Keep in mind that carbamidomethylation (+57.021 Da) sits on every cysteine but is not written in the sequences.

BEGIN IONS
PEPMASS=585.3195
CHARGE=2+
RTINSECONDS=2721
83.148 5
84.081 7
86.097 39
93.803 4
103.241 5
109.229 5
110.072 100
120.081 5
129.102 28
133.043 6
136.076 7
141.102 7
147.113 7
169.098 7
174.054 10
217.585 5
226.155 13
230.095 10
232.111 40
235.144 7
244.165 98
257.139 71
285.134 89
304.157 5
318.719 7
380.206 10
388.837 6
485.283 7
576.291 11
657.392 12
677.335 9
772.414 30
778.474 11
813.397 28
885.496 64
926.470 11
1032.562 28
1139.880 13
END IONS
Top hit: HFLN(deam)SVNLPK (95%)
Formula: C54H84N14O15; Cleavages seen: 7 of 9; Protein's organism: Paramecium tetraurelia; Observed mass: 1168.624 Da; Stretches of unproven order: S5-N7
Peak assignments:
84.081 → K-NH3 immonium
86.097 → L/I immonium
110.072 → H immonium
120.081 → F immonium
129.102 → y1-H2O
147.113 → y1
226.155 → y2-H2O
244.165 → y2
257.139 → a2
285.134 → b2
380.206 → b3-H2O
657.392 → y6
772.414 → y7
813.397 → b7
885.496 → y8
926.470 → b8
1032.562 → y9

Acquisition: Source species: Paramecium tetraurelia. Digestion was done with trypsin. Acquired on timsTOF Pro 2.